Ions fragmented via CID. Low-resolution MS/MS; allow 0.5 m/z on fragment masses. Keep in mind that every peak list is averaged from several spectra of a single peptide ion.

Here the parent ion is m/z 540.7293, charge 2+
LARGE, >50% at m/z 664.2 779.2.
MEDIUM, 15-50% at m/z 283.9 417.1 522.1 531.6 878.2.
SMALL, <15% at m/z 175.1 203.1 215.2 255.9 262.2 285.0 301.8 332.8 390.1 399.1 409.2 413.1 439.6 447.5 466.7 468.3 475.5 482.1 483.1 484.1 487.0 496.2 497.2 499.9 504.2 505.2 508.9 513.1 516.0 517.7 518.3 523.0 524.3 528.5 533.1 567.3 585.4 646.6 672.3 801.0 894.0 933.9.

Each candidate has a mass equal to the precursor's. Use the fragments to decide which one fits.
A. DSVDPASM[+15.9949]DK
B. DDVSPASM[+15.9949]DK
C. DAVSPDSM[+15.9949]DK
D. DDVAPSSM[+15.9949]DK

DSVDPASM[+15.9949]DK (A).

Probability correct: 0.99
Annotated peaks: a2 at 175.1, b2 at 203.1, b3-H2O or y5 2+ at 283.9, y6 2+ at 332.8, b4-H2O at 399.1, y3 at 409.2, b4 at 417.1, y8 2+ at 439.6, y4 at 496.2, y4 isotope at 497.2, precursor-H2O 2+ at 531.6, b6 at 585.4, y6 at 664.2, y7 at 779.2, y8 at 878.2